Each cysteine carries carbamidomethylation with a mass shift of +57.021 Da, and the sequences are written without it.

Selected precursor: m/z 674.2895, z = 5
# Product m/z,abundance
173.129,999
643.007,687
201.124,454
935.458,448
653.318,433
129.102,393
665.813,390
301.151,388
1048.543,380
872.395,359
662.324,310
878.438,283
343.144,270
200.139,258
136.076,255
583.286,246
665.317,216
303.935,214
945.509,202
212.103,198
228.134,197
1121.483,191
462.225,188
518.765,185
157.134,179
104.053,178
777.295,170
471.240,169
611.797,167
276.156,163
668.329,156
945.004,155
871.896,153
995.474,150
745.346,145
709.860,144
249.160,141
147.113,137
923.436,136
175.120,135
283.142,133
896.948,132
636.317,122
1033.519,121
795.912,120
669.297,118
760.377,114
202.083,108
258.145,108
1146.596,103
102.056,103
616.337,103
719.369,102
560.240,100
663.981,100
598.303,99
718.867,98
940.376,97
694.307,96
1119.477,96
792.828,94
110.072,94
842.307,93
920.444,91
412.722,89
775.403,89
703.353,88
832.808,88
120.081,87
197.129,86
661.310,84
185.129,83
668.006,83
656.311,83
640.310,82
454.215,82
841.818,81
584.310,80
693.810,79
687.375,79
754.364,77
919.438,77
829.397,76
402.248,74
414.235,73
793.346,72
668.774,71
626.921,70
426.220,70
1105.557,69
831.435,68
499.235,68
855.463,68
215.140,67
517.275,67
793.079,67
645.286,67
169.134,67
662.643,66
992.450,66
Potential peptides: {"SLSEGDSHCLKGFAPVEGCGCPDHTFMDEK": "probable, 90%"}
Mods: only the fixed ones
Chemical formula: C140H211N39O50S4
Monoisotopic mass: 3366.4050 Da
Mass error: +1.8 ppm
Share of listed intensity explained: 23%
Bond coverage: 9 of 29
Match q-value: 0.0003
Source protein: Mucin-2 (Muc2, Q80Z19)
Species: Mus musculus
Observed mass: 3366.411 Da
Order taken from the database: S1-L2, S3-A14, P15-V16, G18-C19, G20-C21, P22-T25, F26-D28
Annotation: 102.056 -> imm. E, 104.053 -> imm. M, 110.072 -> imm. H, 120.081 -> imm. F, 129.102 -> y1-H2O, 147.113 -> y1, 173.129 -> a2, 201.124 -> b2, 258.145 -> y2-H2O, 276.156 -> y2, 560.240 -> y9 2+, 626.921 -> y16 3+, 668.774 -> y11 2+, 669.297 -> y5, 745.346 -> b14 2+, 777.295 -> y13 2+, 832.808 -> y14-H2O 2+, 841.818 -> y14 2+, 1119.477 -> y9
Another precursor seems to contribute: NSVLGPLYSQDR, charge 2, m/z 674.85; its peaks: 175.120 -> y1, 202.083 -> b2, 301.151 -> b3, 414.235 -> b4, 878.438 -> y7, 935.458 -> y8, 1048.543 -> y9

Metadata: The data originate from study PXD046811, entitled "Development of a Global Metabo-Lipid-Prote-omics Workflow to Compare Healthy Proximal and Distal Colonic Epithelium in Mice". Species sampled: Mus musculus. Conditions of this sample: genotype: wild type; health: healthy. Digestion: trypsin. Tandem mass spectra were obtained on Q Exactive HF-X by means of HCD fragmentation.